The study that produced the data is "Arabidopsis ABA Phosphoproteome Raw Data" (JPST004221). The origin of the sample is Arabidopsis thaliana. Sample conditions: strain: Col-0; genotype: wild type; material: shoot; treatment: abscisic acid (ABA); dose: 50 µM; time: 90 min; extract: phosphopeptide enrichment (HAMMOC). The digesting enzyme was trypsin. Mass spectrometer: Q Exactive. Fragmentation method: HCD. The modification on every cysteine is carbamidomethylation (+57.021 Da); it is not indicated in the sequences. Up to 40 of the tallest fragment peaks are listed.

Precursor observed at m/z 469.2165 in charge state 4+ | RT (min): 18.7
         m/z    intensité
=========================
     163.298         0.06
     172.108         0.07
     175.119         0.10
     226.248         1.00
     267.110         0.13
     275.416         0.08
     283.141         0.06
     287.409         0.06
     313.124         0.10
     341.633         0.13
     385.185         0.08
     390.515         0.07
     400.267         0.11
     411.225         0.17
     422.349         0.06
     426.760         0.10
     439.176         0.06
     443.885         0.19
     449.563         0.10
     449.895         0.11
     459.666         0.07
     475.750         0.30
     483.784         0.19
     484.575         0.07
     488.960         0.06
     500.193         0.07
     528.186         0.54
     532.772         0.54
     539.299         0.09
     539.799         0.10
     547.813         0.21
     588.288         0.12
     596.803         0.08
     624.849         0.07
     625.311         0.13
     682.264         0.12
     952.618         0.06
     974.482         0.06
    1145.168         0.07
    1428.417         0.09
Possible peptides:
#1 HETCPGQNGGIRS(+79.97)PKR [almost certain, 99%]
Modifications: phosphorylation on S13; Calculated mass: 1872.8414 Da; Precursor error: -2.4 ppm; Cleavages seen: 8 of 15; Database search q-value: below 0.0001; Observed mass: 1872.837 Da
Matched peaks:
| m/z | ion |
|---|---|
| 175.119 | y1 |
| 267.110 | b2 |
| 283.141 | PGQ internal |
| 313.124 | b5++ |
| 341.633 | b6++ |
| 400.267 | y3 |
| 426.760 | y8-H3PO4++ |
| 449.563 | y12+++ |
| 449.895 | y12+++ isotope |
| 475.750 | y8++ |
| 483.784 | y9-H3PO4++ |
| 500.193 | a4 |
| 528.186 | b4 |
| 532.772 | y9++ |
| 547.813 | y10-H3PO4++ |
| 588.288 | y10-NH3++ |
| 596.803 | y10++ |
| 624.849 | y12-H3PO4++ |
| 625.311 | y11++ |
| 682.264 | b6 |